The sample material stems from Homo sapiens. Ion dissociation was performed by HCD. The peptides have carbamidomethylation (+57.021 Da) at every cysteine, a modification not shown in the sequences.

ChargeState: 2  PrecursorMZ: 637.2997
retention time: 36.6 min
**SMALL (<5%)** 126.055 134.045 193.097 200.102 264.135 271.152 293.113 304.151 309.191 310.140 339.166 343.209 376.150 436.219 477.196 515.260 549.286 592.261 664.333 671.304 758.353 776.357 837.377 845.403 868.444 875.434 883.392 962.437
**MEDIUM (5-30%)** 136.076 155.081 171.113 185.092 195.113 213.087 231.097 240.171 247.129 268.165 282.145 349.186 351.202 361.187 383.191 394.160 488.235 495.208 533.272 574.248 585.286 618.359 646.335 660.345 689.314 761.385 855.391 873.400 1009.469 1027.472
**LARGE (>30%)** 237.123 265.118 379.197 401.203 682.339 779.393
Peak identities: {"134.045": "y1 +D", "247.129": "y2 +L", "304.151": "y3 +G", "401.203": "y4 +P", "488.235": "y5 +S", "585.286": "y6 +P", "682.339": "y7 +P", "779.393": "y8 +P", "265.118": "b2 +TY", "394.160": "b3 +E", "495.208": "b4 +T", "592.261": "b5 +P", "689.314": "b6 +P", "873.400": "b8 +PS", "1027.472": "b10 +PG", "383.191": "y4-H2O", "664.333": "y7-H2O", "761.385": "y8-H2O", "376.150": "b3-H2O", "477.196": "b4-H2O", "574.248": "b5-H2O", "671.304": "b6-H2O", "855.391": "b8-H2O", "237.123": "a2", "845.403": "a8", "155.081": "int. PG", "171.113": "int. GL", "185.092": "int. PS", "195.113": "int. PP", "213.087": "int. ET-H2O", "231.097": "int. ET", "264.135": "int. PPS-H2O", "268.165": "int. PGL", "282.145": "int. PPS", "293.113": "int. YE", "339.166": "int. PSPG", "379.197": "int. PPPS", "436.219": "int. PPSPG", "533.272": "int. PPPSPG", "136.076": "immonium Y"}
Top candidate: TYETPPPSPGLD
Reliability: secure, 99%
Intensity explained: 83%
Protein match: MAGUK p55 subfamily member 2 (MPP2, Q14168)
Position in protein: 138-149
Taxon: Homo sapiens
Stretches of unproven order: T1-Y2